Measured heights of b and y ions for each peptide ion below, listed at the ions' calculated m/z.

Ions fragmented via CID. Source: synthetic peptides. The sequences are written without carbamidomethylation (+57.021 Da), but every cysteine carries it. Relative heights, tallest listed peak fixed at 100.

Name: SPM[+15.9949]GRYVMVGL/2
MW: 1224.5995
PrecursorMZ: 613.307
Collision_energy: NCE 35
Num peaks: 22
189.123 6 y2+
288.192 13 y3+
332.127 1 b3+
389.149 1 b4+
404.195 3 b7++
419.232 11 y4+
447.747 2 y8++
469.715 47 b8++
518.301 4 y5+
519.249 100 b9++
521.265 7 y9++
545.250 5 b5+
547.760 70 b10++
569.791 14 y10++
681.364 1 y6+
708.313 6 b6+
807.382 26 b7+
894.487 5 y8+
938.422 45 b8+
1037.491 17 b9+
1041.522 2 y9+
1094.512 4 b10+

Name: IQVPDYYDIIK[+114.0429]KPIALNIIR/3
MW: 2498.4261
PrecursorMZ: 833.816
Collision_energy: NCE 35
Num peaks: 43
242.150 34 b2+
258.169 1 y4++
288.203 1 y2+
341.218 69 b3+
401.287 1 y3+
438.271 2 b4+
455.298 4 y8++
515.330 3 y4+
519.345 7 y9++
553.298 3 b5+
628.414 7 y5+
640.414 10 y10++
696.956 9 y11++
699.451 10 y6+
716.361 6 b6+
731.882 6 b11++
753.498 100 y12++
795.930 14 b12++
811.012 12 y13++
812.535 11 y7+
844.456 2 b13++
879.425 2 b7+
892.543 12 y14++
900.998 4 b14++
909.588 41 y8+
936.517 3 b15++
974.075 30 y15++
993.059 2 b16++
994.452 5 b8+
1031.588 24 y16++
1037.683 8 y9+
1050.080 3 b17++
1080.115 6 y17++
1106.622 2 b18++
1107.536 6 b9+
1163.164 4 b19++
1193.678 4 y19++
1220.620 3 b10+
1279.821 4 y10+
1392.905 2 y11+
1462.758 3 b11+
1505.989 2 y12+
1985.111 1 b16+

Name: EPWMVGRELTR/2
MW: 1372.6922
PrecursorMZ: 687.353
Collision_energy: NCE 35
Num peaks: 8
389.251 4 y3+
518.293 2 y4+
574.306 3 y9++
600.298 1 b10++
622.832 100 y10++
643.291 1 b5+
985.456 2 b8+
1199.588 3 b10+

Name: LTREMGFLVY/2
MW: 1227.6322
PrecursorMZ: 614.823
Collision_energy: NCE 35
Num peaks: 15
182.081 5 y1+
281.150 16 y2+
371.240 4 b3+
394.234 6 y3+
474.752 20 b8++
500.283 6 b4+
524.286 100 b9++
541.302 2 y4+
558.281 1 y9++
598.324 3 y5+
631.323 6 b5+
688.345 3 b6+
835.413 18 b7+
948.497 44 b8+
1047.566 16 b9+

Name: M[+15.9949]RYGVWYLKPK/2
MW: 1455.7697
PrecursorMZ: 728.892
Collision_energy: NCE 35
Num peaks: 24
244.166 26 y2+
304.144 2 b2+
372.261 8 y3+
405.192 3 b6++
485.345 5 y4+
486.723 7 b7++
524.229 1 b4+
543.266 5 b8++
577.324 2 y9++
607.313 6 b9++
623.297 10 b5+
648.408 7 y5+
655.374 4 y10++
655.839 17 b10++
809.376 9 b6+
834.487 4 y6+
933.556 2 y7+
972.440 19 b7+
990.577 2 y8+
1085.524 54 b8+
1153.641 4 y9+
1213.619 100 b9+
1309.742 2 y10+
1310.671 2 b10+

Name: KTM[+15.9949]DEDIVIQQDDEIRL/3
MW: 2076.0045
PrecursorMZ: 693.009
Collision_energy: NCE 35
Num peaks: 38
246.610 2 b4++
288.203 44 y2+
311.131 3 b5++
323.182 2 y5++
377.185 2 b3+
401.287 15 y3+
425.187 5 b7++
444.725 6 y7++
474.721 24 b8++
492.212 16 b4+
508.754 32 y8++
530.330 6 y4+
531.263 29 b9++
565.296 37 y9++
595.292 32 b10++
614.830 13 y10++
621.255 6 b5+
645.357 15 y5+
659.321 34 b11++
671.372 16 y11++
716.835 11 b12++
728.886 5 y12++
736.282 5 b6+
760.384 44 y6+
774.348 6 b13++
838.870 29 b14++
849.366 27 b7+
850.921 6 y14++
888.442 47 y7+
895.412 100 b15++
924.438 2 y15++
948.434 77 b8+
973.462 64 b16++
974.962 23 y16++
1016.501 31 y8+
1061.518 37 b9+
1129.585 8 y9+
1189.577 13 b10+

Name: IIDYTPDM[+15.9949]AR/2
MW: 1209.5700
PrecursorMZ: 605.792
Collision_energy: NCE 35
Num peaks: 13
227.175 17 b2+
342.202 21 b3+
353.663 1 y6++
393.191 12 y3+
492.708 3 y8++
505.266 15 b4+
508.218 2 y4+
549.250 6 y9++
706.319 54 y6+
869.382 26 y7+
984.409 100 y8+
1036.466 1 b9+
1097.493 2 y9+

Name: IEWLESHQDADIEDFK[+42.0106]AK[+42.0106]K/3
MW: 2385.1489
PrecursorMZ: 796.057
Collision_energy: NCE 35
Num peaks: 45
243.134 3 b2+
317.218 6 y2+
353.218 2 y5++
388.255 15 y3+
410.732 4 y6++
429.213 4 b3+
475.253 3 y7++
531.795 8 y8++
542.297 3 b4+
558.361 17 y4+
569.762 3 b9++
589.309 3 y9++
605.280 5 b10++
624.827 3 y10++
662.794 29 b11++
671.340 4 b5+
682.341 1 y11++
705.429 30 y5+
719.336 26 b12++
746.370 2 y12++
758.372 2 b6+
783.857 31 b13++
814.899 2 y13++
820.456 39 y6+
841.371 18 b14++
858.415 8 y14++
895.431 2 b7+
914.905 10 b15++
922.937 14 y15++
949.499 53 y7+
979.479 12 y16++
999.958 25 b16++
1023.489 2 b8+
1035.476 16 b17++
1062.583 8 y8+
1072.518 48 y17++
1120.529 100 b18++
1137.040 3 y18++
1138.516 5 b9+
1177.610 8 y9+
1209.553 8 b10+
1248.647 2 y10+
1324.580 15 b11+
1437.664 6 b12+
1566.707 2 b13+

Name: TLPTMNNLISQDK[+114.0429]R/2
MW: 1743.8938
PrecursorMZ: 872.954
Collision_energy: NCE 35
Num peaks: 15
417.257 10 y2+
532.284 3 y3+
660.342 3 y4+
666.838 1 y10++
747.374 19 y5+
765.888 100 y12++
822.430 1 y13++
860.458 6 y6+
973.543 3 y7+
998.534 3 b9+
1087.585 3 y8+
1201.628 4 y9+
1328.651 3 b12+
1332.669 1 y10+
1530.769 2 y12+

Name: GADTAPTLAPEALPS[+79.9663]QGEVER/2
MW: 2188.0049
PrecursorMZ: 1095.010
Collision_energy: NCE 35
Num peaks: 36
345.140 4 b4+
403.230 2 y3+
416.178 10 b5+
513.230 6 b6+
532.273 2 y4+
583.266 3 y10++
589.294 9 y5+
614.278 32 b7+
696.314 6 y12++
717.353 5 y6+
727.362 32 b8+
731.832 3 y13++
798.399 38 b9+
838.898 33 y15++
884.351 25 y7+
887.425 29 y16++
895.452 8 b10+
973.467 5 y18++
981.404 79 y8+
1024.495 16 b11+
1030.980 83 y19++
1066.499 13 y20++
1095.532 2 b12+
1165.525 12 y10+
1208.616 47 b13+
1294.568 15 y11+
1305.668 3 b14+
1391.620 100 y12+
1462.657 43 y13+
1575.741 37 y14+
1657.747 8 b17+
1676.789 5 y15+
1773.842 8 y16+
1786.790 3 b18+
1844.879 2 y17+
1885.858 4 b19+

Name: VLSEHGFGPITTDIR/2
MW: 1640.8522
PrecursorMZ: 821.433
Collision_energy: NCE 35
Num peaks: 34
288.203 73 y2+
385.695 2 b7++
403.230 3 y3+
429.234 2 b4+
504.278 7 y4+
510.280 2 y9++
519.274 1 b10++
538.790 13 y10++
566.293 24 b5+
569.798 4 b11++
605.325 18 y5+
607.320 44 y11++
623.315 16 b6+
671.841 11 y12++
677.836 1 b13++
715.357 41 y13++
718.409 2 y6+
734.378 3 b14++
770.383 36 b7+
771.899 17 y14++
815.462 15 y7+
827.405 5 b8+
872.484 68 y8+
924.457 2 b9+
1019.552 36 y9+
1037.542 19 b10+
1076.573 95 y10+
1138.589 5 b11+
1213.632 19 y11+
1239.637 2 b12+
1342.675 2 y12+
1354.664 100 b13+
1429.707 4 y13+
1467.748 6 b14+

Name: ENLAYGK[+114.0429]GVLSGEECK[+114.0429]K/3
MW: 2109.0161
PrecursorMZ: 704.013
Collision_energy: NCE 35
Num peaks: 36
244.093 5 b2+
339.666 31 y4++
357.177 6 b3+
389.251 3 y2+
404.187 2 y5++
428.214 6 b4+
432.698 9 y6++
476.214 19 y7++
523.767 3 b9++
532.756 16 y8++
549.281 11 y3+
580.309 2 b10++
582.290 3 y9++
591.277 9 b5+
610.801 18 y10++
623.825 3 b11++
648.299 2 b6+
678.324 15 y4+
731.870 19 y11++
760.380 100 y12++
781.378 2 b14++
807.367 7 y5+
841.912 61 y13++
861.394 1 b15++
864.388 23 y6+
877.431 52 y14++
890.437 3 b7+
933.973 36 y15++
947.458 1 b8+
951.420 32 y7+
982.463 5 b16++
990.994 1 y16++
1046.526 3 b9+
1064.504 10 y8+
1159.611 2 b10+
1220.594 1 y10+

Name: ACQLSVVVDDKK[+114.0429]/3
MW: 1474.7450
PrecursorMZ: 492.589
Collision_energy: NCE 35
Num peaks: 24
195.129 8 y2++
232.075 11 b2+
252.642 1 y3++
261.156 10 y1+
310.156 5 y4++
360.134 62 b3+
389.251 47 y2+
409.224 37 y6++
458.759 12 y7++
473.218 57 b4+
502.275 11 y8++
504.278 15 y3+
558.817 33 y9++
560.250 17 b5+
608.306 8 b11++
619.305 100 y4+
622.846 64 y10++
659.318 52 b6+
702.861 7 y11++
718.373 88 y5+
758.387 48 b7+
817.441 12 y6+
857.455 1 b8+
1087.509 4 b10+